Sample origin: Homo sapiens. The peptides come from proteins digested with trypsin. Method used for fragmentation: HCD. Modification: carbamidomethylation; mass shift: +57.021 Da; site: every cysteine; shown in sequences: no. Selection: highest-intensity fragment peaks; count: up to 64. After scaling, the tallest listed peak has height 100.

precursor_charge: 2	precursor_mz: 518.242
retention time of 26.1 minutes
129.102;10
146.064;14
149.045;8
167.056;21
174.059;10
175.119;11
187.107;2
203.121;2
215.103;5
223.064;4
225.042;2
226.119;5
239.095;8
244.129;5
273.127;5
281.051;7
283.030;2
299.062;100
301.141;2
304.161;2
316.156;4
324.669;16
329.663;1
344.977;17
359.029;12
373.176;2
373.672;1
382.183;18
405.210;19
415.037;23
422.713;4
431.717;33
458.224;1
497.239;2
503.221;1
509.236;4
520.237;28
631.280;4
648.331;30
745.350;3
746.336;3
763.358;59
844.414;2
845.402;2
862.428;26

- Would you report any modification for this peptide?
  Yep: acetylation on the N-terminus.

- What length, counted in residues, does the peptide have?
  8 amino acid residues.

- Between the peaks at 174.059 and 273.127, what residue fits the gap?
  The gap comes to 99.068. The residue that fits is valine (V), residue mass 99.068.

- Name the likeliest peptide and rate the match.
  * (ac)-MVDKDTER: 99%

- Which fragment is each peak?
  {"y1": 175.119, "y2": 304.161, "y3": 405.210, "y4": 520.237, "y5": 648.331, "y5(2+)": 324.669, "y6": 763.358, "y6(2+)": 382.183, "y7": 862.428, "y7(2+)": 431.717, "b1": 174.059, "b2": 273.127, "b5": 631.280, "y5-17(2+)": 316.156, "y6-18": 745.350, "y6-17": 746.336, "y6-18(2+)": 373.176, "y6-17(2+)": 373.672, "y7-18": 844.414, "y7-17": 845.402, "y7-18(2+)": 422.713, "a1": 146.064, "precursor-18(2+)": 509.236, "int(VD-28)": 187.107, "int(VD)": 215.103, "int(DK)": 244.129, "int(VDKD)": 458.224}

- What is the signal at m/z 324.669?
  mz=324.669; ion=y5(2+); description=the last 5 residues (KDTER), charge 2+

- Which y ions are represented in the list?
  y1, y2, y3, y4, y5, y6 and y7.

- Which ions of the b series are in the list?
  b1, b2 and b5.

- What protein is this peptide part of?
  Protein FAM153A (FAM153A, Q9UHL3), residues 1 to 8; it is shared, with other genes numbering 1.